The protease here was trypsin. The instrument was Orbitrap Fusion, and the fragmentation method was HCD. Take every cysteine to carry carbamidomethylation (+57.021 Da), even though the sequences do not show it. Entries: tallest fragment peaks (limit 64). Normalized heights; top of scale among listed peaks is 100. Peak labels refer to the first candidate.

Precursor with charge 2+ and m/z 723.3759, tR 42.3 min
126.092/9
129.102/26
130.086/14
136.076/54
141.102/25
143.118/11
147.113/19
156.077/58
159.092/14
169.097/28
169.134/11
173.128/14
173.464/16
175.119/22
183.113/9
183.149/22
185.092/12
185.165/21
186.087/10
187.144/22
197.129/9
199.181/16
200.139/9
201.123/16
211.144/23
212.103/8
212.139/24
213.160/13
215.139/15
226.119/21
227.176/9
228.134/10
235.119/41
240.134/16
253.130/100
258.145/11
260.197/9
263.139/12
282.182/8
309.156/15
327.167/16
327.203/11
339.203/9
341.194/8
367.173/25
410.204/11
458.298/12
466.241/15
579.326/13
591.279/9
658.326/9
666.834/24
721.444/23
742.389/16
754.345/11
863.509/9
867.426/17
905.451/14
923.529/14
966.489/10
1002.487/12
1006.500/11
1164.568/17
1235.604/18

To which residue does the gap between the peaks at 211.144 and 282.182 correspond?
Observed 71.038, residue mass 71.037, matched to alanine (A).

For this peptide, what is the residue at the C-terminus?
H = histidine.

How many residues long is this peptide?
The peptide has 13 residues.

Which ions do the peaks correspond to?
m/z 156.077: y1 +H
m/z 253.130: y2 +P
m/z 367.173: y3 +N
m/z 466.241: y4 +V
m/z 579.326: y5 +L
m/z 742.389: y6 +Y
m/z 905.451: y7 +Y
m/z 1006.500: y8 +T
m/z 1164.568: y10 +GT
m/z 1235.604: y11 +A
m/z 666.834: y12²⁺ +P
m/z 211.144: b2 +IP
m/z 282.182: b3 +A
m/z 339.203: b4 +G
m/z 867.426: b8
m/z 235.119: y2-H2O
m/z 658.326: y12-NH3²⁺
m/z 183.149: a2
m/z 226.119: PAG internal
m/z 327.167: PAGT internal
m/z 327.203: LVN internal
m/z 591.279: PAGTTY internal
m/z 136.076: imm Y

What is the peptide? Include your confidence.
#1 IPAGTTYYLVNPH, probability 0.99

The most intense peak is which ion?
The signal at m/z 253.130 corresponds to y2, namely the last 2 residues (PH), charge 1+.